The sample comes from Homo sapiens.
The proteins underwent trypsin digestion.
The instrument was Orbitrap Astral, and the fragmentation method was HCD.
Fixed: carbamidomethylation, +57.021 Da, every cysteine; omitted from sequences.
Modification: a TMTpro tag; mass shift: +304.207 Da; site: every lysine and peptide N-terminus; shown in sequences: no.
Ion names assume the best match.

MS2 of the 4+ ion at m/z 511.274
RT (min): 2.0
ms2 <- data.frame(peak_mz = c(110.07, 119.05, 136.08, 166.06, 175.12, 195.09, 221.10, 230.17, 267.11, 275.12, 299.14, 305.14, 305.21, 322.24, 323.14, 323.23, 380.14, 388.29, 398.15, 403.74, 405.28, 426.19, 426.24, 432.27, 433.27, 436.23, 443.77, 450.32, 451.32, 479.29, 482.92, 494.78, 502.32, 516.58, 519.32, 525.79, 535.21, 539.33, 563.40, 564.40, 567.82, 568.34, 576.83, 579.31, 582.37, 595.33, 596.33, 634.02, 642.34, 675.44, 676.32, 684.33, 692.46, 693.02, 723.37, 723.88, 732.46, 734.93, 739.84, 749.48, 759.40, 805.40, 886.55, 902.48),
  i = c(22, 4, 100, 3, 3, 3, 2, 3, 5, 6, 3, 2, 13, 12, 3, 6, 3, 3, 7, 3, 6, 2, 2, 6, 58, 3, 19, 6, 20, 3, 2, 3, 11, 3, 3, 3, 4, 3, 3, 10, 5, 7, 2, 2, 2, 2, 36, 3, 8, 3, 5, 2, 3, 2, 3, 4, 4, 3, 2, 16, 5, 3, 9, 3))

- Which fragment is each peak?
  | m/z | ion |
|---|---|
| 110.07 | imm(H) |
| 136.08 | imm(Y) |
| 195.09 | HG internal |
| 267.11 | EH internal |
| 275.12 | HH internal |
| 305.21 | intact tag |
| 323.14 | HGQ internal |
| 380.14 | MEH-H2O internal |
| 398.15 | MEH internal |
| 405.28 | a1 |
| 433.27 | b1 |
| 436.23 | HGQL internal |
| 443.77 | y5 2+ |
| 451.32 | y1 |
| 482.92 | y9 3+ |
| 535.21 | MEHH internal |
| 564.40 | y2 |
| 567.82 | y7-H2O 2+ |
| 568.34 | a2 |
| 576.83 | y7 2+ |
| 579.31 | b2-NH3 |
| 596.33 | b2 |
| 642.34 | y8 2+ |
| 675.44 | y3-NH3 |
| 692.46 | y3 |
| 723.88 | y9 2+ |
| 732.46 | y4-NH3 |
| 739.84 | b9 2+ |
| 749.48 | y4 |
| 759.40 | b3 |
| 805.40 | y10 2+ |
| 886.55 | y5 |

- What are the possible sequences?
  1. QYYMEHHGQLK	0.99